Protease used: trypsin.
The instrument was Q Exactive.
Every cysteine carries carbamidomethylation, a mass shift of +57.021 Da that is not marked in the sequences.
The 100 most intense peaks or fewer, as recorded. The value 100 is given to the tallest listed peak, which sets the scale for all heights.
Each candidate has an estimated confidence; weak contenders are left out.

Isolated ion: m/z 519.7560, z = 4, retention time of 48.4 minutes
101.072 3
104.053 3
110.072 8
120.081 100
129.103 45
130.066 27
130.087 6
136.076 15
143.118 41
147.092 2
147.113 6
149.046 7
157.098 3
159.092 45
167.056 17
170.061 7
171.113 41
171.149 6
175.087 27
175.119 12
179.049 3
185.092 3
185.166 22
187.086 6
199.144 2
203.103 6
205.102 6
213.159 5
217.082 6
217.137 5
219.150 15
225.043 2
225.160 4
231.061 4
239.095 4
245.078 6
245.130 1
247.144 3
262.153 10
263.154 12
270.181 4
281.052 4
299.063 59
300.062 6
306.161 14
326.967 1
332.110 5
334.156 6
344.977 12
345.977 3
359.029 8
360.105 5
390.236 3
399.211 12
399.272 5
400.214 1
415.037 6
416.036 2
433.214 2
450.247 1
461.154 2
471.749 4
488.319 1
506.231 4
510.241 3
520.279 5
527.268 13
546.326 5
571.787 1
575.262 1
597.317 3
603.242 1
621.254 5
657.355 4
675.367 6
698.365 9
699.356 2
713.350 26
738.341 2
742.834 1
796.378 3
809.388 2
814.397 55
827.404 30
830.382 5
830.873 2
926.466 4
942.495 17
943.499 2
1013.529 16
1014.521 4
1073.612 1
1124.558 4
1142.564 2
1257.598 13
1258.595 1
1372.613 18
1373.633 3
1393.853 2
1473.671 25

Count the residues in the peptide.
Residues: 17.

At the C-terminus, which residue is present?
R, that is, arginine.

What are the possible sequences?
VAVFWTDDEAKTWQHSR (almost certain)

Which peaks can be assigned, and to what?
175.119 = y1, 262.153 = y2, 399.211 = y3, 527.268 = y4, 713.350 = y5, 814.397 = y6, 942.495 = y7, 471.749 = y7^2+, 1013.529 = y8, 1142.564 = y9, 571.787 = y9^2+, 1257.598 = y10, 1372.613 = y11, 1473.671 = y12, 830.382 = y13^2+, 171.113 = b2, 270.181 = b3, 510.241 = y4-17, 796.378 = y6-18, 1124.558 = y9-18, 143.118 = a2, 217.082 = TD internal, 219.150 = VF-28 internal, 231.061 = DD internal, 245.078 = DE internal, 247.144 = VF internal, 306.161 = FW-28 internal, 332.110 = TDD internal, 334.156 = FW internal, 360.105 = DDE internal, 461.154 = TDDE internal, 101.072 = Imm-Q, 110.072 = Imm-H, 120.081 = Imm-F, 159.092 = Imm-W, 400.214 = y3 iso1, 943.499 = y7 iso1, 1258.595 = y10 iso1
Likely also present: LVETFQFR (2+, m/z 520.28): 213.159 = b2, 450.247 = y3, 597.317 = y4, 698.365 = y5, 827.404 = y6